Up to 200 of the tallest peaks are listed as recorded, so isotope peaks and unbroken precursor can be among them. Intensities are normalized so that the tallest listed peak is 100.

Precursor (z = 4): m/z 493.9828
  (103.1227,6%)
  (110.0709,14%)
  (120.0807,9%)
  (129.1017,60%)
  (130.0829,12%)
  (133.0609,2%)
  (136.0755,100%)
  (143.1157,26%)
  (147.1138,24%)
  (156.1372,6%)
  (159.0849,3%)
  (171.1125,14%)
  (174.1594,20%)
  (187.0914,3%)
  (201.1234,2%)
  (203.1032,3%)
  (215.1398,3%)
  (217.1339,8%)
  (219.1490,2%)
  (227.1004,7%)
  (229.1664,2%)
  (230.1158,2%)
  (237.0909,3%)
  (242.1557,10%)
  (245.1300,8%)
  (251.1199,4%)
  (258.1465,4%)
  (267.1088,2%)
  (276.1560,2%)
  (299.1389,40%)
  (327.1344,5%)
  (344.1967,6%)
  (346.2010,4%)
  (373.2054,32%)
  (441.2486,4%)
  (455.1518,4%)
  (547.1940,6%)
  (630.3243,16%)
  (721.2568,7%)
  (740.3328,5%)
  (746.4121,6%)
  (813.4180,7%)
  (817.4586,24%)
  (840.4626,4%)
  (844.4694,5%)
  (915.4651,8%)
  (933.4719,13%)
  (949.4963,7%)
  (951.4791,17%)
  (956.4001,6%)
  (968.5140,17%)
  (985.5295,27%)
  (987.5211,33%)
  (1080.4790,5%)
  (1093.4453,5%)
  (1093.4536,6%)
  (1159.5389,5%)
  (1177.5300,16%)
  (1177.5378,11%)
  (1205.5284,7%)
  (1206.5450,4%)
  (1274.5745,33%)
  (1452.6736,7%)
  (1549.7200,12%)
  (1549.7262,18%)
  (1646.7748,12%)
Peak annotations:
imm(Y) 136.08
y1-H2O 129.10
a2 299.14
y3 373.21
y1 147.11
y13 1549.73
imm(H) 110.07
y14 1646.77
imm(F) 120.08
y12 1452.67
y8 956.40
y9 1093.45
internal PFV 344.20
y6 740.33
b2 327.13
internal PPFV 441.25
internal SHDD 455.15
y2-H2O 258.15
y2 276.16
Suggested sequence: YYPPFVLHESHDDPEK (prob. 99%)
Modified residues: none
Molecular formula: C92H125N21O28
Monoisotopic mass: 1971.9003 Da
Precursor mass error: +0.9 ppm
Matched intensity: 45%
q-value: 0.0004
Precursor neutral mass: 1971.902 Da
Order not fixed by the main ion series: F5-L7, E9-S10, H11-D13

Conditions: Digestion protease: trypsin.